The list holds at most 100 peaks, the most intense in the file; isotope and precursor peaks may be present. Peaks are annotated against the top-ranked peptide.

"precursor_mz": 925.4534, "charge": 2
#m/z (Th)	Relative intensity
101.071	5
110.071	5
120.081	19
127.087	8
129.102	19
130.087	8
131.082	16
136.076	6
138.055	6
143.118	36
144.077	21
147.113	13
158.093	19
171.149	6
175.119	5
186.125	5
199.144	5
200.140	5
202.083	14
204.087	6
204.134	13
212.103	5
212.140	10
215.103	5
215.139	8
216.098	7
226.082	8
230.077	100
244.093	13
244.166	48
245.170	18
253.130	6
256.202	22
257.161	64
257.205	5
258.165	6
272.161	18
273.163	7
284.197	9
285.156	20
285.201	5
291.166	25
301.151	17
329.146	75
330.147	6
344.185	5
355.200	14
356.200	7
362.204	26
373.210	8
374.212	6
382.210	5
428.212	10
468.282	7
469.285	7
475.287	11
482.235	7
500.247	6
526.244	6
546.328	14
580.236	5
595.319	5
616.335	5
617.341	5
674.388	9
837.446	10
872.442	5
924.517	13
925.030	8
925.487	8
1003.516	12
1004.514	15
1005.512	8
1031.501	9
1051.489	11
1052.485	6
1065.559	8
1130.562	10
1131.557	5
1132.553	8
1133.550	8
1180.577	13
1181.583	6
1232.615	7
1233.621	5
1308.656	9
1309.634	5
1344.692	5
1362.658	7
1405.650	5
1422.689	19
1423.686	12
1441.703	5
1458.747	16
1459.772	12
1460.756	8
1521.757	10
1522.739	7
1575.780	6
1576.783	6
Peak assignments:
  147.113 y1
  204.134 y2
  291.166 y3
  362.204 y4
  475.287 y5
  546.328 y6
  674.388 y7
  837.446 y8
  1065.559 y10
  1180.577 y11
  1308.656 y12
  1422.689 y13
  1521.757 y14
  230.077 b2
  329.146 b3
  428.212 b4
  129.102 y1-18
  130.087 y1-17
  186.125 y2-18
  1405.650 y13-17
  202.083 a2
  301.151 a3
  216.098 int ASG
  272.161 int LAS
  101.071 imm(Q)
  136.076 imm(Y)
  273.163 int LAS iso1
  330.147 b3 iso1
  1181.583 y11 iso1
  1423.686 y13 iso1
Interpretation: (cam)-GDVVNQDDLYQALASGK
Estimated probability: 0.75
Observed mass: 1848.892 Da

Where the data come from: The sample was obtained from Homo sapiens. Sample conditions: material: skin stratum corneum (tape strip); clinical group: actinic keratosis lesion. Enzyme used for proteolysis: trypsin. Which instrument and fragmentation? Q Exactive and HCD.